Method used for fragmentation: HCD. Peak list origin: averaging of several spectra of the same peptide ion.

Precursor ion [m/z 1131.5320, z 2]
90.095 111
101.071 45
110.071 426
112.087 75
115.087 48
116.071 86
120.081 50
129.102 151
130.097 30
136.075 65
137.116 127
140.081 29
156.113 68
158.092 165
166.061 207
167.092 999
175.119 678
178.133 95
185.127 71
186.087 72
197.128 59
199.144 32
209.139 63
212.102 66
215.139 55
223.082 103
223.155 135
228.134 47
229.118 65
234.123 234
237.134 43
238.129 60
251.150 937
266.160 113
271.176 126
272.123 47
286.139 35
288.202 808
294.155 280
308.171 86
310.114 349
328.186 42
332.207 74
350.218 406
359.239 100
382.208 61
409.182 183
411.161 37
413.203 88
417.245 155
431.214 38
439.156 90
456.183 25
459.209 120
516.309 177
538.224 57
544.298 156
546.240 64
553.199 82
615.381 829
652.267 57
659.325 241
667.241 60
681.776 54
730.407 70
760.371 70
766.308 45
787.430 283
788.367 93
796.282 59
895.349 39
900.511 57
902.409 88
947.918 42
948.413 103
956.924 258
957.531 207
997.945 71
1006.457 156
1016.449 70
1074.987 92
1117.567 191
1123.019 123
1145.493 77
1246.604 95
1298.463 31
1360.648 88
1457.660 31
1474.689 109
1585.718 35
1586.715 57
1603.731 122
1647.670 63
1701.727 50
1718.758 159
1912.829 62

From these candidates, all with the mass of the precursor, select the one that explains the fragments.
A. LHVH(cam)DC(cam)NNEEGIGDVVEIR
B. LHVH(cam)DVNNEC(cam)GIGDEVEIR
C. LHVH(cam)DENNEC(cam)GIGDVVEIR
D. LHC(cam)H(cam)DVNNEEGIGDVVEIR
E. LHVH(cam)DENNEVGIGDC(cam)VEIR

Best fit: C

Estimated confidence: 99%
Assigned peaks:
immonium H: 110.07
immonium R-NH3: 112.09
y1-NH3: 158.09
y1: 175.12
VV internal: 199.14
HV-CO internal: 209.14
a2: 223.16
GIG internal: 228.13
VE internal: 229.12
HV internal: 237.13
b2: 251.15
VH(cam)-CO internal: 266.16
y2-NH3: 271.18
GDV internal: 272.12
IGD internal: 286.14
y2: 288.20
VH(cam) internal: 294.16
H(cam)D internal: 310.11
VVE internal: 328.19
b3-H2O: 332.21
b3: 350.22
VH(cam)D internal: 409.18
y3: 417.25
HVH(cam) internal: 431.21
H(cam)DE internal: 439.16
y4: 516.31
VH(cam)DE internal: 538.22
b4: 544.30
HVH(cam)D internal: 546.24
H(cam)DEN internal: 553.20
y5: 615.38
b5: 659.33
b11++: 681.78
y6: 730.41
a6: 760.37
y7: 787.43
b6: 788.37
y8: 900.51
b7: 902.41
y16-H2O++: 947.92
y16-NH3++: 948.41
y16++: 956.92
y9: 957.53
y17-NH3++: 997.95
y17++: 1006.46
b8: 1016.45
y18++: 1074.99
y10: 1117.57
precursor-NH3++: 1123.02
b9: 1145.49
y11: 1246.60
y12: 1360.65
y13: 1474.69
y14-H2O: 1585.72
y14-NH3: 1586.72
y14: 1603.73
b14: 1647.67
y15-NH3: 1701.73
y15: 1718.76
y16: 1912.83